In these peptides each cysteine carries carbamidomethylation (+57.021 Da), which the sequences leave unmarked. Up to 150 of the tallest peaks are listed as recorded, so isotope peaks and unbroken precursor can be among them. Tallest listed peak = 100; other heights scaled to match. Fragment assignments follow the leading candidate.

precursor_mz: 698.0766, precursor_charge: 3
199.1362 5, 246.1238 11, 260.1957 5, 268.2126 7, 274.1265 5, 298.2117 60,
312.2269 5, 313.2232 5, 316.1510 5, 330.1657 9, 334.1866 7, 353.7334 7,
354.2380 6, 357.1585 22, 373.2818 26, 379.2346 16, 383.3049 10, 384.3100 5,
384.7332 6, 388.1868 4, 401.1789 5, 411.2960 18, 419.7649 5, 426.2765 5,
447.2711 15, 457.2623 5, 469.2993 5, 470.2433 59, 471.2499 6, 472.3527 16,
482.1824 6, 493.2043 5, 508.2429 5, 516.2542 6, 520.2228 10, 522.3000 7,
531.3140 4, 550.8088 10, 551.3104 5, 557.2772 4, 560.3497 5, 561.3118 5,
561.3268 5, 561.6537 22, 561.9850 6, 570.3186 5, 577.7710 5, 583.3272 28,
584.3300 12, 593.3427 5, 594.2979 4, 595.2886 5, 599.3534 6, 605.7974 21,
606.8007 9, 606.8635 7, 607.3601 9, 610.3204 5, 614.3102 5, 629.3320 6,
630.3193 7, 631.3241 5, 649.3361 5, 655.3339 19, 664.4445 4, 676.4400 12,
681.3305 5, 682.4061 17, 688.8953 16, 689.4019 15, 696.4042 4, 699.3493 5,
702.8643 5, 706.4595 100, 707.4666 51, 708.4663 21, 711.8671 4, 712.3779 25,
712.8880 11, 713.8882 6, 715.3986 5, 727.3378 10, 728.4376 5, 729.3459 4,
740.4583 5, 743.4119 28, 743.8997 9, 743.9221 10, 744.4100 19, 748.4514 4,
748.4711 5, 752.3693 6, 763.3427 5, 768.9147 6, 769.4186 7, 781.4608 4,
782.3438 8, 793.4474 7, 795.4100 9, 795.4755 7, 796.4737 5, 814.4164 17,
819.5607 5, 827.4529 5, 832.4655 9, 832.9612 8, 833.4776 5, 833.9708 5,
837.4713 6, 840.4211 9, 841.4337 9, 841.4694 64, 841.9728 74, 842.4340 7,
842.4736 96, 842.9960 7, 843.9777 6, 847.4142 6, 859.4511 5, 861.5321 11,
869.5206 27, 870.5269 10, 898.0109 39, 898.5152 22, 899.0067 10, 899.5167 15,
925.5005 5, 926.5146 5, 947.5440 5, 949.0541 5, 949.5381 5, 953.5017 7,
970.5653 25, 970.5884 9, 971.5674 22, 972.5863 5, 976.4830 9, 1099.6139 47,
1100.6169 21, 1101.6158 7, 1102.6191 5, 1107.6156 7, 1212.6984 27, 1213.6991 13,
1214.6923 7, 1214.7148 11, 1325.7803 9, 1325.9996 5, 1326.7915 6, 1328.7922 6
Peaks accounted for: y2 +LK 260.1957 | y3 +L 373.2818 | y4 +V 472.3527 | y6 +PH 706.4595 | y6 2+ 353.7334 | y7 +Y 869.5206 | y9 +E(me)S 1099.6139 | y10 +L 1212.6984 | y11 +L 1325.7803 | y12 2+ +C 743.4119 | y14 2+ +PV 841.4694 | y15 2+ +L 898.0109 | y16 2+ +V 947.5440 | b3 +VVV 298.2117 | b4 +L 411.2960 | y14-H2O 2+ 832.4655 | VVL internal 312.2269 | PHV internal 334.1866 | PVC internal 357.1585 | PHVL internal 447.2711 | LLE(me)S internal 457.2623 | LPVC internal 470.2433 | PVCLL internal 583.3272 | y6 2+ isotope 354.2380 | LPVC internal isotope 471.2499 | PVCLL internal isotope 584.3300 | y6 isotope 707.4666 | y6 2nd isotope 708.4663 | y14-H2O 2+ isotope 832.9612 | y14 2+ isotope 841.9728 | y14 2+ 2nd isotope 842.4736 | y7 isotope 870.5269 | y15 2+ isotope 898.5152 | y9 isotope 1100.6169 | y9 2nd isotope 1101.6158 | y9 3rd isotope 1102.6191 | y10 isotope 1213.6991 | y10 2nd isotope 1214.6923 | y11 isotope 1326.7915
Top candidate: VVVLPVCLLE(me)SYPHVLLK
Chance of being right: 50%

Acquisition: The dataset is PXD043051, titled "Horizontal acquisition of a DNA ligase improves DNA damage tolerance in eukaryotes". The biological material was derived from Adineta vaga. Sample details: material: whole animal soluble protein extract. The proteins were cleaved with trypsin. The peptides were measured on timsTOF Pro.